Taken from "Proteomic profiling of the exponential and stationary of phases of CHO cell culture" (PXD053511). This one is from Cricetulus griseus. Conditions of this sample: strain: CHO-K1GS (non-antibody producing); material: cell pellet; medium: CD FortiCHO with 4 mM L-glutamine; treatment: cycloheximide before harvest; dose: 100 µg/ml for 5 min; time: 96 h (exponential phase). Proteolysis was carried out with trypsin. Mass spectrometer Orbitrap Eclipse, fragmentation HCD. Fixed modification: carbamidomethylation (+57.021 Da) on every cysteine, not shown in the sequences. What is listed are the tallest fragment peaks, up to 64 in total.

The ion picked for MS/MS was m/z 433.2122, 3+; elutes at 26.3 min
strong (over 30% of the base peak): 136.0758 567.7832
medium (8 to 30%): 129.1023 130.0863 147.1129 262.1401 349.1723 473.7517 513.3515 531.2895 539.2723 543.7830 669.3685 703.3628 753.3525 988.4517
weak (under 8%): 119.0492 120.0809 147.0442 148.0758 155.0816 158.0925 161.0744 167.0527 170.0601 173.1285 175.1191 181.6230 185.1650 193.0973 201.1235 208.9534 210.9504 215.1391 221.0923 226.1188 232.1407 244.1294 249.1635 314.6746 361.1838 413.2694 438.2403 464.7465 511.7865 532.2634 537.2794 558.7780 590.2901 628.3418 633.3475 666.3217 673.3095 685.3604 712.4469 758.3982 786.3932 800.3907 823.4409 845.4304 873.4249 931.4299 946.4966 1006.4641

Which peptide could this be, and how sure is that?
YGMSRPGSLSDK
Confidence in the match: confident
Other candidates: -

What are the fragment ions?
129.1023 is y1-H2O; 130.0863 is y1-NH3; 136.0758 is imm(Y); 147.1129 is y1; 155.0816 is PG internal; 173.1285 is SL-CO internal; 193.0973 is a2; 201.1235 is SL internal; 221.0923 is b2; 244.1294 is y2-H2O; 262.1401 is y2; 349.1723 is y3; 464.7465 is y9-H2O++; 473.7517 is y9++; 532.2634 is y5-NH3; 539.2723 is y10++; 558.7780 is y11-H2O++; 567.7832 is y11++; 703.3628 is y7; 946.4966 is y9

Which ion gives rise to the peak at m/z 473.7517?
The annotation at m/z 473.7517 is y9++, which stands for the last 9 residues (SRPGSLSDK), charge 2+.

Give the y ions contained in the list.
y1, y2, y3, y7, y9, y10 and y11.

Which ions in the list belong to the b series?
b2.